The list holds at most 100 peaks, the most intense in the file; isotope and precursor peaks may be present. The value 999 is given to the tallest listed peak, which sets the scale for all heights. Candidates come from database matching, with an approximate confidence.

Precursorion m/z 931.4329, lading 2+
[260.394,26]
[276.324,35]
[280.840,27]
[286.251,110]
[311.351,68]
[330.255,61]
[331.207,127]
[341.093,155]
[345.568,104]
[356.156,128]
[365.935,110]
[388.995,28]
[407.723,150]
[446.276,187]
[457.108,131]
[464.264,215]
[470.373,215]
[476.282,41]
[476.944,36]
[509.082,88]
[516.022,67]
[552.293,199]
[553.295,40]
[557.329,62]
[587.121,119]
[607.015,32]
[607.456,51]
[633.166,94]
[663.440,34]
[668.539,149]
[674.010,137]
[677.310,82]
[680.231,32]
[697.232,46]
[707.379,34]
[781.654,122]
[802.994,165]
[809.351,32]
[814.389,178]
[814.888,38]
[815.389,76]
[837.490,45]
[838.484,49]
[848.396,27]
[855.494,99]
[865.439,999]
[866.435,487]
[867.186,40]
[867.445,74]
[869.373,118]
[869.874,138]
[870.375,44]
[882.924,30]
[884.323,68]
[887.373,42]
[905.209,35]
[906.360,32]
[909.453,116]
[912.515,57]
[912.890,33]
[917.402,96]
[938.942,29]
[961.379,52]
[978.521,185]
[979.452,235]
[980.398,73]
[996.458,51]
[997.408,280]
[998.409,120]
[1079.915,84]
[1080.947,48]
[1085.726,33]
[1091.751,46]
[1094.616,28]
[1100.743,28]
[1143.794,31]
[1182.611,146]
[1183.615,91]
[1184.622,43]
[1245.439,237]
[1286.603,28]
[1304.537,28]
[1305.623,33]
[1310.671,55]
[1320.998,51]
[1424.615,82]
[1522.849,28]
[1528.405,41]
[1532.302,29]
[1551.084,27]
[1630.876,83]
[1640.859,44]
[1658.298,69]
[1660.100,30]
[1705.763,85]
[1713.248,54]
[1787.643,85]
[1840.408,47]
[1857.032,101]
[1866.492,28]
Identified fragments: 476.282 -> y4; 865.439 -> y7; 978.521 -> y8; 1182.611 -> y10; 1310.671 -> y11; 680.231 -> b6; 884.323 -> b8; 997.408 -> b9; 866.435 -> y7 iso1; 867.445 -> y7 iso2; 998.409 -> b9 iso1; 1183.615 -> y10 iso1; 1184.622 -> y10 iso2
Leading candidate: SSMDMQGFIPEYLSTR (favoured)
Observed mass: 1860.851 Da

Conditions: The sample analysed here came from Bombyx mori. Cleaved with trypsin. Instrument | LTQ Orbitrap.